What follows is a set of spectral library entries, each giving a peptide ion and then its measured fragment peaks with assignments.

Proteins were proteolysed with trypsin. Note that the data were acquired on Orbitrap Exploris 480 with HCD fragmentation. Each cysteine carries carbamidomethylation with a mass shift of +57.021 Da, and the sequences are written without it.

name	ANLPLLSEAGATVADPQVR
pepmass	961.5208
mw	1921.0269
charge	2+
{1624.86, 14} <y16 M+1>
{1623.86, 13} <y16>
{1526.82, 4} <y15>
{1413.73, 14} <y14>
{1300.65, 42} <y13>
{1215.68, 6}
{1213.62, 18} <y12>
{1084.58, 25} <y11>
{1013.54, 32} <y10>
{956.52, 8} <y9>
{944.48, 34}
{943.50, 9}
{885.48, 15} <y8>
{847.47, 8}
{816.39, 6}
{812.43, 6} <y16 2+>
{784.43, 6} <y7>
{732.43, 4}
{703.30, 18}
{702.40, 5}
{686.38, 7}
{685.36, 9} <y6>
{675.31, 6}
{648.33, 5}
{647.35, 7}
{630.33, 11}
{622.39, 7} <b6>
{617.41, 6}
{615.33, 5}
{614.32, 6} <y5>
{611.34, 9} <PLLSEA internal>
{590.21, 12}
{585.32, 6}
{522.29, 4}
{509.31, 8} <b5>
{504.32, 5}
{499.30, 100} <y4>
{492.28, 6} <b5-NH3>
{486.29, 32}
{482.27, 5} <y4-NH3>
{473.24, 5}
{459.17, 5}
{435.27, 22}
{396.22, 5} <b4>
{373.28, 7}
{373.21, 5}
{360.16, 7}
{340.19, 5}
{324.23, 13} <LPL internal>
{299.17, 11} <b3>
{260.20, 8}
{254.15, 4}
{228.97, 6}
{227.10, 6}
{211.14, 23} <LP internal>
{201.12, 4} <LS internal>
{186.09, 31} <b2>
{183.15, 13} <LP-CO internal>
{175.12, 25} <y1>
{169.06, 5} <b2-NH3>
{147.11, 8}
{136.08, 7}
{129.10, 9}
{120.08, 12}
Certainty: 0.99

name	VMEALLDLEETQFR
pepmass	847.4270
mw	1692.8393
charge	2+
{1463.74, 27} <y12>
{1363.70, 6}
{1362.67, 10}
{1334.69, 29} <y11>
{1263.66, 44} <y10>
{1164.58, 8}
{1150.57, 100} <y9>
{1133.56, 5}
{1110.65, 6}
{1051.51, 6}
{1037.49, 99} <y8>
{1020.48, 6} <y8-H2O M+1>
{1019.49, 5} <y8-H2O>
{922.46, 53} <y7>
{868.55, 5}
{809.38, 36} <y6>
{712.46, 14}
{681.85, 6}
{680.34, 24} <y5>
{551.29, 20} <y4>
{544.28, 12} <b5>
{516.28, 8} <a5>
{499.26, 6}
{453.27, 5}
{450.25, 8} <y3>
{445.21, 15} <MEAL internal>
{431.20, 26} <b4>
{428.22, 5}
{417.22, 6}
{413.24, 8} <ALLD internal>
{360.16, 28} <b3>
{357.21, 5}
{340.19, 5}
{339.20, 9}
{332.13, 32} <MEA internal>
{322.19, 6} <y2>
{314.17, 12} <EAL internal>
{261.09, 17} <ME internal>
{256.17, 5}
{231.12, 42} <b2>
{229.12, 5} <LD internal>
{229.00, 5}
{228.97, 7}
{228.13, 6}
{219.08, 5}
{215.14, 8}
{211.14, 5}
{203.12, 60} <a2>
{201.12, 7} <LD-CO internal>
{201.09, 13} <EA internal>
{200.14, 8}
{199.18, 5}
{199.11, 5}
{187.15, 5}
{185.13, 7} <AL internal>
{175.12, 18} <y1>
{173.13, 5}
{171.11, 6}
{155.12, 34}
{147.11, 8}
{136.08, 13}
{130.09, 5}
{129.10, 11}
{120.08, 10} <imm F>
Certainty: 0.99